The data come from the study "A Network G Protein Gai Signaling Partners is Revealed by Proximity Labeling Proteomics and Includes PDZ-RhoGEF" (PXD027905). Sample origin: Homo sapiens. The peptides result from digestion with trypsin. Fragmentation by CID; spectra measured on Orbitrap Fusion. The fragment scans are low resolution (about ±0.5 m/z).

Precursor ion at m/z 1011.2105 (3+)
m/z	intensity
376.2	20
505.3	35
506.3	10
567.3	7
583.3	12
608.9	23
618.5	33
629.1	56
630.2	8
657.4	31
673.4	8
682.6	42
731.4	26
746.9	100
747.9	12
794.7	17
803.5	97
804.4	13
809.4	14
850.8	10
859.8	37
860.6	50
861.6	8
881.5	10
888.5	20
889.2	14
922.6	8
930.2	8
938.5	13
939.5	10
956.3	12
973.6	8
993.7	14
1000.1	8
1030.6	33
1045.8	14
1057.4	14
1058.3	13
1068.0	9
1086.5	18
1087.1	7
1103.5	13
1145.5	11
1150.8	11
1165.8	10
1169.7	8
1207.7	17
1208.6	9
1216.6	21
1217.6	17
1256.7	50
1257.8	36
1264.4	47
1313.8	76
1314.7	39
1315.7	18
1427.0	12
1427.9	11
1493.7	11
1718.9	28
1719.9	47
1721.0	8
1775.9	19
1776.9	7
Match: (+229.16)-SGDELQDELFELLGPEGLELIEK(+229.16) (prob. 99%)
Chemical formula: C130[13C]8H221N27[15N]2O46
Theoretical neutral mass: 3030.6055 Da
Intensity explained: 71%
Protein match: Activating signal cointegrator 1 complex subunit 3 (ASCC3, Q8N3C0)
Precursor neutral mass: 3030.610 Da
Residues whose order the peaks leave open: S1-E8, F10-E11, P15-E16, E19-L20
Annotation:
376.2	20	y1
505.3	35	y2
506.3	10	y2 M+1
567.3	7	unassigned
583.3	12	unassigned
608.9	23	b9++
618.5	33	y3
629.1	56	y9++
630.2	8	unassigned
657.4	31	y10++
673.4	8	unassigned
682.6	42	unassigned
731.4	26	b5 or y4
746.9	100	b11++
747.9	12	unassigned
794.7	17	b12-H2O++
803.5	97	b12++
804.4	13	unassigned
809.4	14	unassigned
850.8	10	unassigned
859.8	37	b13++
860.6	50	y5
861.6	8	y5 M+1
881.5	10	unassigned
888.5	20	b14++
889.2	14	unassigned
922.6	8	unassigned
930.2	8	unassigned
938.5	13	unassigned
939.5	10	unassigned
956.3	12	unassigned
973.6	8	y6
993.7	14	unassigned
1000.1	8	unassigned
1030.6	33	y7
1045.8	14	unassigned
1057.4	14	unassigned
1058.3	13	unassigned
1068.0	9	unassigned
1086.5	18	b8-NH3 or b18++
1087.1	7	unassigned
1103.5	13	b8
1145.5	11	unassigned
1150.8	11	unassigned
1165.8	10	unassigned
1169.7	8	unassigned
1207.7	17	b20++ or y19++
1208.6	9	unassigned
1216.6	21	b9
1217.6	17	b9 M+1
1256.7	50	y9
1257.8	36	y9 M+1
1264.4	47	b21++
1313.8	76	y10
1314.7	39	y10 M+1
1315.7	18	unassigned
1427.0	12	y11
1427.9	11	y11 M+1
1493.7	11	unassigned
1718.9	28	b13
1719.9	47	unassigned
1721.0	8	unassigned
1775.9	19	b14
1776.9	7	b14 M+1